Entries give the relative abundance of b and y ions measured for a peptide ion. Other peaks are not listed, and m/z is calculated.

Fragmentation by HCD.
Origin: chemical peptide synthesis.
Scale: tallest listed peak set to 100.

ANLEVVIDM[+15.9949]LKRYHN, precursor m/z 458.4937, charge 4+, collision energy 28
133.061; 9 <y1>
186.087; 27 <b2>
270.120; 12 <y2>
299.171; 8 <b3>
402.541; 9 <y9^3>
428.214; 11 <b4>
435.564; 9 <y10^3>
468.587; 7 <y11^3>
489.253; 8 <y7^2>
527.282; 15 <b5>
546.766; 57 <y8^2>
603.308; 100 <y9^2>
621.842; 5 <b11^2>
652.843; 59 <y10^2>
702.377; 41 <y11^2>
766.898; 19 <y12^2>

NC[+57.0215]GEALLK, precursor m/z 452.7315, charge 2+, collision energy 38
147.113; 100 <y1>
260.197; 55 <y2>
275.081; 11 <b2>
373.281; 27 <y3>
444.318; 27 <y4>
573.361; 15 <y5>
630.382; 33 <y6>
790.413; 9 <y7>

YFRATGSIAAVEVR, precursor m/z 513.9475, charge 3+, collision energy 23
175.119; 3 <y1>
251.653; 11 <y4^2>
274.187; 14 <y2>
287.171; 11 <y5^2>
311.139; 1 <b2>
320.166; 1 <b5^2>
322.690; 22 <y6^2>
348.677; 1 <b6^2>
379.232; 5 <y7^2>
392.193; 11 <b7^2>
403.230; 41 <y3>
448.735; 25 <b8^2>
467.240; 1 <b3>
484.253; 34 <b9^2>
502.298; 76 <y4>
519.772; 14 <b10^2>
538.277; 2 <b4>
569.306; 2 <b11^2>
573.336; 100 <y5>
615.352; 3 <y12^2>
633.828; 1 <b12^2>
639.325; 3 <b5>
644.373; 77 <y6>
688.886; 2 <y13^2>
696.346; 3 <b6>
757.457; 2 <y7>
783.378; 42 <b7>
844.489; 1 <y8>
896.462; 32 <b8>
967.500; 11 <b9>
1038.537; 6 <b10>

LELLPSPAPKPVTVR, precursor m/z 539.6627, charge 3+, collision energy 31
175.119; 5 <y1>
243.134; 13 <b2>
286.182; 3 <y5^2>
350.229; 82 <y6^2>
356.218; 8 <b3>
434.274; 36 <y8^2>
526.317; 33 <y10^2>
566.355; 43 <b5>
571.356; 9 <y5>
699.451; 100 <y6>
750.440; 26 <b7>
752.448; 2 <y14^2>
918.529; 7 <b9>
1051.626; 12 <y10>

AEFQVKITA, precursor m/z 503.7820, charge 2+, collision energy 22
191.103; 47 <y2>
201.087; 73 <b2>
304.187; 6 <y3>
348.155; 16 <b3>
352.192; 1 <b6^2>
403.742; 100 <y7^2>
408.734; 3 <b7^2>
432.282; 31 <y4>
459.258; 35 <b8^2>
468.263; 5 <y8^2>
476.214; 15 <b4>
531.350; 37 <y5>
575.282; 21 <b5>
659.409; 34 <y6>
703.377; 9 <b6>
806.477; 81 <y7>
816.461; 57 <b7>
917.509; 20 <b8>
935.520; 2 <y8>

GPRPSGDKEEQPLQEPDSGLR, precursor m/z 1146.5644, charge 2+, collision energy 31
175.119; 16 <y1>
311.183; 17 <b3>
432.257; 100 <y4>
644.336; 35 <y6>
667.316; 73 <b7>
773.379; 3 <y7>
924.453; 9 <b9>
991.477; 7 <y18^2>
1053.496; 14 <b10>
1069.527; 9 <y19^2>
1111.574; 12 <y10>
1181.555; 8 <b11>
1239.633; 10 <y11>
1368.675; 4 <y12>
1391.691; 4 <b13>
1519.750; 4 <b14>
1625.813; 31 <y14>
1648.792; 15 <b15>
1860.872; 27 <b17>
1981.946; 5 <y18>

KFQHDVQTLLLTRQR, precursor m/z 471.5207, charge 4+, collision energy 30
175.119; 8 <y1>
271.148; 6 <b4^2>
276.171; 1 <b2>
300.531; 1 <y7^3>
303.178; 1 <y2>
328.661; 37 <b5^2>
337.209; 3 <y5^2>
376.900; 1 <y9^3>
378.195; 14 <b6^2>
393.751; 14 <y6^2>
404.224; 4 <b10^3>
404.229; 4 <b3>
409.923; 2 <y10^3>
442.225; 6 <b7^2>
450.293; 23 <y7^2>
492.749; 2 <b8^2>
493.951; 26 <y12^3>
500.817; 78 <y8^2>
536.637; 2 <y13^3>
541.288; 7 <b4>
560.326; 2 <y4>
564.846; 100 <y9^2>
585.660; 34 <y14^3>
614.380; 36 <y10^2>
671.894; 30 <y11^2>
673.410; 2 <y5>
740.423; 23 <y12^2>
755.383; 6 <b6>

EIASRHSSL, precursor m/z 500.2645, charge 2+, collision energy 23
219.134; 14 <y2>
243.134; 100 <b2>
306.166; 9 <y3>
379.201; 32 <y7^2>
391.201; 13 <b7^2>
434.717; 43 <b8^2>
435.743; 20 <y8^2>
686.358; 22 <y6>
694.363; 9 <b6>
757.395; 99 <y7>

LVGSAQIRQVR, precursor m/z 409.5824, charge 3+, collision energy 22
175.119; 1 <y1>
213.160; 6 <b2>
270.181; 1 <b3>
336.219; 1 <y5^2>
400.248; 1 <y6^2>
402.246; 1 <y3>
435.767; 1 <y7^2>
479.283; 2 <y8^2>
507.794; 100 <y9^2>
557.328; 17 <y10^2>

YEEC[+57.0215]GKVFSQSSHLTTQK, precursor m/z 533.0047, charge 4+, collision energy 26
147.113; 5 <y1>
293.113; 24 <b2>
364.208; 5 <y6^2>
422.156; 2 <b3>
433.689; 2 <b7^2>
451.241; 2 <y8^2>
454.905; 2 <y12^3>
477.267; 5 <y4>
515.270; 3 <y9^2>
516.611; 7 <y14^3>
558.786; 16 <y10^2>
569.954; 28 <y15^3>
590.351; 6 <y5>
612.969; 100 <y16^3>
632.320; 25 <y11^2>
655.983; 93 <y17^3>
681.854; 11 <y12^2>
727.410; 5 <y6>
770.330; 2 <b13^2>
774.412; 8 <y14^2>
854.428; 3 <y15^2>
901.474; 5 <y8>

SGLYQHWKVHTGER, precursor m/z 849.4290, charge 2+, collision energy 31
175.119; 26 <y1>
258.145; 38 <b3>
361.183; 14 <y3>
421.208; 13 <b4>
462.231; 26 <y4>
549.267; 10 <b5>
575.299; 44 <y9^2>
599.290; 66 <y5>
639.329; 14 <y10^2>
686.326; 43 <b6>
698.358; 60 <y6>
720.860; 40 <y11^2>
777.402; 10 <y12^2>
805.913; 4 <y13^2>
826.453; 76 <y7>
872.405; 36 <b7>
1000.500; 18 <b8>
1012.532; 100 <y8>
1099.568; 18 <b9>
1149.591; 76 <y9>
1236.627; 9 <b10>
1277.650; 25 <y10>
1440.713; 6 <y11>
1523.739; 8 <b13>

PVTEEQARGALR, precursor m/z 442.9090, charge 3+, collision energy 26
175.119; 2 <y1>
197.128; 9 <b2>
288.203; 1 <y2>
298.176; 1 <b3>
322.204; 1 <y6^2>
386.233; 2 <y7^2>
416.262; 1 <y4>
427.219; 1 <b4>
450.754; 4 <y8^2>
515.275; 7 <y9^2>
520.262; 1 <b10^2>
556.261; 1 <b5>
565.799; 100 <y10^2>
615.333; 32 <y11^2>